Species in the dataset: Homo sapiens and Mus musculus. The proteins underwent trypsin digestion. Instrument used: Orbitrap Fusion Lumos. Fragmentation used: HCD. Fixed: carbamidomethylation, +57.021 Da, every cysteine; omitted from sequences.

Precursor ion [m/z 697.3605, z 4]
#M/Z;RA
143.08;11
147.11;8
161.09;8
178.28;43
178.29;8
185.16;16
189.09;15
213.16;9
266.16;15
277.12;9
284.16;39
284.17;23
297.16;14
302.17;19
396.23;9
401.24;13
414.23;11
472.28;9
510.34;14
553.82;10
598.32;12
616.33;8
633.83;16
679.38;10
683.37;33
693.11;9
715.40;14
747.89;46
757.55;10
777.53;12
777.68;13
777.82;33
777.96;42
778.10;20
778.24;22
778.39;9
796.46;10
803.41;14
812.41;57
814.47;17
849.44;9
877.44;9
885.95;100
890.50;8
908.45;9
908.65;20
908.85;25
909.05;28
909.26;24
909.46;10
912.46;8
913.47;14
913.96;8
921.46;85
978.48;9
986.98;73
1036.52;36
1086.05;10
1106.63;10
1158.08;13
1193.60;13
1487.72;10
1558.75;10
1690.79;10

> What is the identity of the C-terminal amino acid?
Lysine [K].

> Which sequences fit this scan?
STLVAGSVVMAFEEVCPDRIDLIHK (99%)

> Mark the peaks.
147.11 → y1
161.09 → a2
185.16 → internal LV-CO
189.09 → b2
213.16 → internal LV
266.16 → y2-H2O
277.12 → internal FE
284.16 → b3-H2O
284.17 → y2
302.17 → b3
401.24 → b4
472.28 → b5
510.34 → y4
553.82 → y9²⁺
598.32 → b7-H2O
616.33 → b7
633.83 → y10²⁺
683.37 → y11²⁺
715.40 → b8
747.89 → y12²⁺
796.46 → b9-H2O
803.41 → y13-H2O²⁺
812.41 → y13²⁺
814.47 → b9
885.95 → y14²⁺
912.46 → y15-H2O²⁺
921.46 → y15²⁺
986.98 → y16²⁺
1036.52 → y17²⁺
1086.05 → y18²⁺
1106.63 → y9
1158.08 → y20²⁺
1193.60 → y21²⁺

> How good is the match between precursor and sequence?
A theoretical m/z of 697.3608 puts the error at -0.5 ppm.

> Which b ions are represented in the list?
b2, b3, b4, b5, b7, b8 and b9.

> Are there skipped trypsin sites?
1, located after R19.